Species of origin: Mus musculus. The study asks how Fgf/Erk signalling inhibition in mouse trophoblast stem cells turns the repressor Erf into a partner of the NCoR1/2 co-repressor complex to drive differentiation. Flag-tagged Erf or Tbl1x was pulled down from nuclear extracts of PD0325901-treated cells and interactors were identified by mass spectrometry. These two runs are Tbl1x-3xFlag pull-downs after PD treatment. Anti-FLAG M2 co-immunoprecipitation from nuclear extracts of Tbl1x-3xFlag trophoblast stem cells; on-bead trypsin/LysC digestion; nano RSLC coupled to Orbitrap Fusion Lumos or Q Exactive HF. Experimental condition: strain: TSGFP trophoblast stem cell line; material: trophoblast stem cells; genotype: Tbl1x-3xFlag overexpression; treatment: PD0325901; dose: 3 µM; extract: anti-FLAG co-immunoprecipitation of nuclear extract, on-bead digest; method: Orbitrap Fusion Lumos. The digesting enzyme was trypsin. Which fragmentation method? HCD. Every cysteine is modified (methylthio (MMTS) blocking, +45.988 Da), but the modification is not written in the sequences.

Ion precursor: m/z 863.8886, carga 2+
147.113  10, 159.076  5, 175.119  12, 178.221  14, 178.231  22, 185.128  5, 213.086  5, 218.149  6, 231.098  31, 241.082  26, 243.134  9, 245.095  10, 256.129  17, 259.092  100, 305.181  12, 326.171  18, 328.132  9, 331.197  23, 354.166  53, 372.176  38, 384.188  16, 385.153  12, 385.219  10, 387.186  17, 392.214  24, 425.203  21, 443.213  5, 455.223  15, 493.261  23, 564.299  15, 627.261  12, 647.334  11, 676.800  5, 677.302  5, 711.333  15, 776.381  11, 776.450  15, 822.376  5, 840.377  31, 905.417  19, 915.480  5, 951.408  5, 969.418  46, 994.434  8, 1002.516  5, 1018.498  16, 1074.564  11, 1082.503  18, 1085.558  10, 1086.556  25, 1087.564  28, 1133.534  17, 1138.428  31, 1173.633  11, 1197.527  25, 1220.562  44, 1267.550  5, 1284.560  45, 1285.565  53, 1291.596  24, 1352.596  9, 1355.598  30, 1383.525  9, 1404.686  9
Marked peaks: 147.113 y1+; 218.149 y2+; 305.181 y3+; 392.214 y4+; 493.261 y5+; 564.299 y6+; 711.333 y7+; 840.377 y8+; 969.418 y9+; 1082.503 y10+; 1197.527 y11+; 1284.560 y12+; 1355.598 y13+; 259.092 b2+; 372.176 b3+; 443.213 b4+; 647.334 y7-CH4SO+; 776.381 y8-CH4SO+; 905.417 y9-CH4SO+; 951.408 y9-H2O+; 1018.498 y10-CH4SO+; 1133.534 y11-CH4SO+; 1220.562 y12-CH4SO+; 1291.596 y13-CH4SO+; 1404.686 y14-CH4SO+; 241.082 b2-H2O+; 354.166 b3-H2O+; 425.203 b4-H2O+; 627.261 b6-H2O+; 231.098 a2+; 159.076 internal AS; 185.128 internal LA; 243.134 internal EL; 387.186 internal LASD; 1285.565 y12+ iso1
Ranking:
1. EELASDLEEM(+15.99)ATSSAK - high
PTMs: oxidation on M10
Chemical formula: C69H115N17O32S
Error: +0.7 ppm
Cleavages seen: 14 of 15
Organism: Mus musculus
Observed mass: 1725.763 Da